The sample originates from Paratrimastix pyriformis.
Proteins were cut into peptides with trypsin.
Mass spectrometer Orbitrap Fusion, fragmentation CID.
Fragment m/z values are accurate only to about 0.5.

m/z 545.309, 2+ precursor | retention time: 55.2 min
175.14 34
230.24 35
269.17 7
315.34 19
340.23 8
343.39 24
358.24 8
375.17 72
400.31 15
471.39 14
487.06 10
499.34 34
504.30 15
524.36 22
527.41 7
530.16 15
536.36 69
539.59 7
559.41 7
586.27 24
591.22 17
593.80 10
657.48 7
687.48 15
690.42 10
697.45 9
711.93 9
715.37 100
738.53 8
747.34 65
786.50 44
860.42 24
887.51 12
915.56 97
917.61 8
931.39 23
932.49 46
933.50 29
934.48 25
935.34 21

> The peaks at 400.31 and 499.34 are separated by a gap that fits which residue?
Measured gap 99.03 versus residue mass 99.07: a match to valine (V).

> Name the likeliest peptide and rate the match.
#1 [+229.1629]-LGVSEAER, probability 0.99

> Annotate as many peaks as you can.
175.14 y(1), 375.17 y(3), 504.30 y(4), 591.22 y(5), 690.42 y(6), 747.34 y(7), 343.39 b(1), 400.31 b(2), 499.34 b(3), 586.27 b(4), 715.37 b(5), 786.50 b(6), 915.56 b(7), 358.24 y(3)-NH3, 697.45 b(5)-H2O, 315.34 a(1), 471.39 a(3), 687.48 a(5), 887.51 a(7), 536.36 precursor-H2O 2+

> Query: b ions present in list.
b1, b2, b3, b4, b5, b6 and b7.